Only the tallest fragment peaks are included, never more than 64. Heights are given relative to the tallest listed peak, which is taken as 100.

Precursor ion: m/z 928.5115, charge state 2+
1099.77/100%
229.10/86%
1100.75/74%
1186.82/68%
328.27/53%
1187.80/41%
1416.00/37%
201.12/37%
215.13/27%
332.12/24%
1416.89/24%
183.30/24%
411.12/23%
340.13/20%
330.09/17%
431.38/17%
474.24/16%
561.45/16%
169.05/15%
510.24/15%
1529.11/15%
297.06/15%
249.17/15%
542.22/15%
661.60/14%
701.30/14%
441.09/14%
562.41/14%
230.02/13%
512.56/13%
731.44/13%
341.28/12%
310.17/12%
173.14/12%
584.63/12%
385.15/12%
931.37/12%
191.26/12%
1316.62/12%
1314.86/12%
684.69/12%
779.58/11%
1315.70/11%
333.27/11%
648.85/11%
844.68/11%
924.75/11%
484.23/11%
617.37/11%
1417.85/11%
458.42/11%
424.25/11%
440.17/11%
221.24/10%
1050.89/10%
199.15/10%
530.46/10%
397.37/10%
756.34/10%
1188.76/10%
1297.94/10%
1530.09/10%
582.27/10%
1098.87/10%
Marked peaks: 1099.77 y11 | 229.10 b2 | 1100.75 y11 isotope | 1186.82 y12 | 328.27 b3 | 1187.80 y12 isotope | 1416.00 y14 | 201.12 a2 | 1416.89 y14 isotope | 474.24 y4 | 561.45 y5 | 1529.11 y15 | 731.44 y7 | 310.17 b3-18 | 1314.86 y13 | 1315.70 y13 isotope | 844.68 y8 | 424.25 b4-17 | 1530.09 y15 isotope
Proposed peptides: {"N[+0.9840]IVLTQSPASLAVSLGQ[+0.9840]R": "high"}
Calculated monoisotopic mass: 1855.0051 Da; Mass error: +1.8 ppm; Explained intensity: 52%; Bonds covered: 10 of 17

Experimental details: The analysed material came from Homo sapiens. Sample conditions: strain: U2OS; material: whole cell extract; treatment: paclitaxel (mitotic arrest); dose: 1 µg/ml; time: 18 h; extract: anti-GFP affinity purification, on-bead digest. The digestion used trypsin. Instrument used: Orbitrap Fusion. Fragment masses are of low resolution, good to about 0.5 m/z.